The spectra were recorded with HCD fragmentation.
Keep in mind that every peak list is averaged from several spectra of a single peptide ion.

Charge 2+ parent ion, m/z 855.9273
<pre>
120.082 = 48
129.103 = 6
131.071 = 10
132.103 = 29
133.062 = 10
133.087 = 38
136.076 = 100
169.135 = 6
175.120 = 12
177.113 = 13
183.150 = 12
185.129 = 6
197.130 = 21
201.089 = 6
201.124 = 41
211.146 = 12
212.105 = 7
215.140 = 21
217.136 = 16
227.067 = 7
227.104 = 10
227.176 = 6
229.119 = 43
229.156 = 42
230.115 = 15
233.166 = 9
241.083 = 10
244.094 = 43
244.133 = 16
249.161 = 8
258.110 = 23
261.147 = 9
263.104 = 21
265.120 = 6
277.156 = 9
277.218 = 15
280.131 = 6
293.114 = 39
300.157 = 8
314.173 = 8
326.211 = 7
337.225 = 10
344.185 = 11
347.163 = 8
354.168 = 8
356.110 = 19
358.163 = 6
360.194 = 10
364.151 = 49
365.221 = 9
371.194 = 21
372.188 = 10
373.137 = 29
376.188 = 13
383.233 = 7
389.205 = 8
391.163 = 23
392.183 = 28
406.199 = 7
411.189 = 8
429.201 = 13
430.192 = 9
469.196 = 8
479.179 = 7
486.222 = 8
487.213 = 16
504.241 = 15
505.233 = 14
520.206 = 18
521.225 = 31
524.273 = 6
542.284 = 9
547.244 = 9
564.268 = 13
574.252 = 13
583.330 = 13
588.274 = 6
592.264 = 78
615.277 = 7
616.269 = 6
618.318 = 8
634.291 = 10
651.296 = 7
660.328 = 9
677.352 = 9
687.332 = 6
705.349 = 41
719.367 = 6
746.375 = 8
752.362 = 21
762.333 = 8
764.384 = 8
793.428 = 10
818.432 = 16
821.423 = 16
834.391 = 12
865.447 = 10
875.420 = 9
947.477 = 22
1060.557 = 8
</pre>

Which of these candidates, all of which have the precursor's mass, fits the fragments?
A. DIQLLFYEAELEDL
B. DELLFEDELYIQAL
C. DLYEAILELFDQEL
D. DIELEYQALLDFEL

Best fit: C
Matches (b and y ions) = 4 for A, 3 for B, 13 for C and 4 for D.

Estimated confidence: 99%
Annotated peaks: 120.082 (imm F) | 132.103 (y1) | 136.076 (imm Y) | 201.124 (a2) | 229.119 (b2) | 261.147 (y2) | 314.173 (int. EAI) | 364.151 (int. YEA) | 371.194 (y3-H2O) | 373.137 (int. DQE) | 376.188 (int. LFD) | 389.205 (y3) | 391.163 (int. FDQ) | 392.183 (b3) | 406.199 (int. LYE) | 486.222 (y4-H2O) | 504.241 (int. LFDQ) | 505.233 (int. ELFD) | 520.206 (int. FDQE) | 521.225 (b4) | 564.268 (a5) | 574.252 (b5-H2O) | 592.264 (b5) | 651.296 (y5) | 677.352 (a6) | 687.332 (b6-H2O) | 705.349 (b6) | 746.375 (y6-H2O) | 764.384 (y6) | 818.432 (b7) | 875.420 (y7-H2O) | 947.477 (b8) | 1060.557 (b9)